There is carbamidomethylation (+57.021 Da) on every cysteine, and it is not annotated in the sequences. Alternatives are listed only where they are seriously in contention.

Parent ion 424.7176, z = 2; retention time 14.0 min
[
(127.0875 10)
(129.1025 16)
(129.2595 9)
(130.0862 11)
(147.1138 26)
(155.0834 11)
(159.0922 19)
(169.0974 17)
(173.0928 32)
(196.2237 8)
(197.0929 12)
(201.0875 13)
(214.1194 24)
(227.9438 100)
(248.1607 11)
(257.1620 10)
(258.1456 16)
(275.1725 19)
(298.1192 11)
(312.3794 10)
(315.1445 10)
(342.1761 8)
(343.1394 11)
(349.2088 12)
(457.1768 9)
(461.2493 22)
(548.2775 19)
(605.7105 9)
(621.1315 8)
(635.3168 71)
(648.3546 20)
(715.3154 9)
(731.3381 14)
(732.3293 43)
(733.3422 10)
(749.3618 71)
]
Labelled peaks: 147.1138 = y1, 275.1725 = y2, 461.2493 = y3, 635.3168 = y5, 749.3618 = y6, 214.1194 = b2, 129.1025 = y1-H2O, 130.0862 = y1-NH3, 257.1620 = y2-H2O, 258.1456 = y2-NH3, 732.3293 = y6-NH3, 197.0929 = b2-NH3, 315.1445 = internal WQ, 159.0922 = W immonium
Interpretation: VNSSWQK
P(correct): 99%
Modifications: none; Elemental formula: C37H57N11O12; Error: +2.2 ppm; Share of listed intensity explained: 51%; Bond coverage: 5 of 6; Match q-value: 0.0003; Neutral mass: 847.421 Da; Residues whose order the peaks leave open: none

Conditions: Species listed for the study: Mus musculus and Heterocephalus glaber. Recorded for this sample: extract: in-gel tryptic digest. The enzyme used for digestion was trypsin. The peptide ions were fragmented by HCD; the mass spectrometer was Orbitrap Exploris 480.